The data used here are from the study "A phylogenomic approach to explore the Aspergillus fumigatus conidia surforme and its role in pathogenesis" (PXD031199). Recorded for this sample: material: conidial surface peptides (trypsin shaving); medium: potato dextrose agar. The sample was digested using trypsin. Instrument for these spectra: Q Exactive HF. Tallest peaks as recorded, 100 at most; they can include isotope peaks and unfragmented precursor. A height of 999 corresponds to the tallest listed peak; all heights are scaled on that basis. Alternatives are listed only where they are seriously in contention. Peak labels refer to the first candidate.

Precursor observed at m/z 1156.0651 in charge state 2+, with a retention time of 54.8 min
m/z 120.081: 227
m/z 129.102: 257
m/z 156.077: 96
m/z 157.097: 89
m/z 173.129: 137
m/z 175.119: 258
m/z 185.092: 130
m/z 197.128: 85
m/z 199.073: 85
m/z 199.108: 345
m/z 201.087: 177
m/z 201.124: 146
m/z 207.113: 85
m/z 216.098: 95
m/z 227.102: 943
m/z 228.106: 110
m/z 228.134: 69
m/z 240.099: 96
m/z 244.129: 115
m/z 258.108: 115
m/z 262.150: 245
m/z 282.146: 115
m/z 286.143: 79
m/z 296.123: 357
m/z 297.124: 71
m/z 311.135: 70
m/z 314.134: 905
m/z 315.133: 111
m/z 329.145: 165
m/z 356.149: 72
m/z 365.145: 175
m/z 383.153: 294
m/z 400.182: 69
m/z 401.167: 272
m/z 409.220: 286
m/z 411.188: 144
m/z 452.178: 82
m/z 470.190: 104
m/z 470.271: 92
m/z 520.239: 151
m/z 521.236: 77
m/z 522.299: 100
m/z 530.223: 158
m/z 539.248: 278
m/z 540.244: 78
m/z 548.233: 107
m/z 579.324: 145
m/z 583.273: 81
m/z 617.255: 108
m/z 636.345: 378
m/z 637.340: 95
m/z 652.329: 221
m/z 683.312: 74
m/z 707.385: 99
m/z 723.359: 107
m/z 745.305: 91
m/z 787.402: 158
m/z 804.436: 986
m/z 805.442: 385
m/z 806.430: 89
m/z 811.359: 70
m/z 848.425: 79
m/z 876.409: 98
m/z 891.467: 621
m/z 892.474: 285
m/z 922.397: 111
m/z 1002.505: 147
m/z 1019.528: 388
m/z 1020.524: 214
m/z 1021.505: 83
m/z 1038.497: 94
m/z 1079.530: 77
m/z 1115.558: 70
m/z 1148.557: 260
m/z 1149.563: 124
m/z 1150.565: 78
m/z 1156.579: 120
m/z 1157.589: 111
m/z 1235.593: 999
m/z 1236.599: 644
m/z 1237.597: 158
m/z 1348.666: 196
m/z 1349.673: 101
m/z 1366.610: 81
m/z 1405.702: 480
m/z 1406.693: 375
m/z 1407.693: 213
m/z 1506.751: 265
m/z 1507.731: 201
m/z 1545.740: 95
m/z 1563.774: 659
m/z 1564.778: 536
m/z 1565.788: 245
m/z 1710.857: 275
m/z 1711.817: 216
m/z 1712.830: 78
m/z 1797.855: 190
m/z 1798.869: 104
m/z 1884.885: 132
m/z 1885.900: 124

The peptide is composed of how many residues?
23 residues.

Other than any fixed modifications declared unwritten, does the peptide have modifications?
No, none to report.

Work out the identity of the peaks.
175.119 y1
262.150 y2
409.220 y3
522.299 y4
579.324 y5
636.345 y6
707.385 y7
804.436 y8
891.467 y9
1019.528 y10
1148.557 y11
1235.593 y12
1348.666 y13
1405.702 y14
1506.751 y15
1563.774 y16
1710.857 y17
1797.855 y18
1884.885 y19
201.124 b2
787.402 y8-NH3
1002.505 y10-NH3
1545.740 y16-H2O
583.273 b6-H2O
173.129 a2
157.097 int SP-CO
185.092 int SP
199.108 int PE-CO
216.098 int QS
227.102 int PE
228.134 int GGL
240.099 int EQ-H2O
258.108 int EQ
296.123 int SPE-H2O
314.134 int SPE
401.167 int SPES
548.233 int PESSF
120.081 immonium F
228.106 int PE iso1
297.124 int SPE-H2O iso1
805.442 y8 iso1
892.474 y9 iso1
1020.524 y10 iso1
1149.563 y11 iso1
1150.565 y11 iso2
1236.599 y12 iso1
1237.597 y12 iso2
1349.673 y13 iso1
1406.693 y14 iso1
1407.693 y14 iso2
1564.778 y16 iso1
1565.788 y16 iso2
1798.869 y18 iso1
1885.900 y19 iso1

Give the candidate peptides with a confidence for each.
ISPESSFGTGISEQSPAGGLFSR
Assignment confidence: very strong, 99%